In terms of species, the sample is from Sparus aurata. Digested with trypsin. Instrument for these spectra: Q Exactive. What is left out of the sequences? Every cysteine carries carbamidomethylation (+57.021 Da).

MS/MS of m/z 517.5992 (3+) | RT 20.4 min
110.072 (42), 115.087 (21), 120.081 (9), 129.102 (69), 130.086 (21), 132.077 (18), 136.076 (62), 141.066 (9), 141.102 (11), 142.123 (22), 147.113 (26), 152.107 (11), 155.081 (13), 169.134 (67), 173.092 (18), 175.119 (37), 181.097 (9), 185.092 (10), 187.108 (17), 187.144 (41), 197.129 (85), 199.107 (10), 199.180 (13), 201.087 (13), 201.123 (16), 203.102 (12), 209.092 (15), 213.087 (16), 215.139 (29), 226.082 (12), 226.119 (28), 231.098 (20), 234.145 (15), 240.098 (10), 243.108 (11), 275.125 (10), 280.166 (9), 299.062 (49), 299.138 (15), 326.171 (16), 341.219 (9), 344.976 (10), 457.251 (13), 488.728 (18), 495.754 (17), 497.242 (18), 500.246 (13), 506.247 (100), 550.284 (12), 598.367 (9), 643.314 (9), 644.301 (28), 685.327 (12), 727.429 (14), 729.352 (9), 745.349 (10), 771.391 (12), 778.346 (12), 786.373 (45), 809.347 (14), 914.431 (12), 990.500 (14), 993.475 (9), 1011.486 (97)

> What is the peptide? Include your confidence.
LTEPVPQTNAHESK, very strong

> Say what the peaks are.
immonium H: 110.072
y1-H2O: 129.102
y1-NH3: 130.086
y1: 147.113
y3-H2O^2: 173.092
a2: 187.144
b2-H2O: 197.129
internal TE-CO: 203.102
internal TE-H2O: 213.087
b2: 215.139
internal PQ: 226.119
internal TE: 231.098
y2: 234.145
b3-H2O: 326.171
y9-H2O^2: 497.242
y4: 500.246
y9^2: 506.247
y6: 685.327
y7: 786.373
y8: 914.431
y9-H2O: 993.475
y9: 1011.486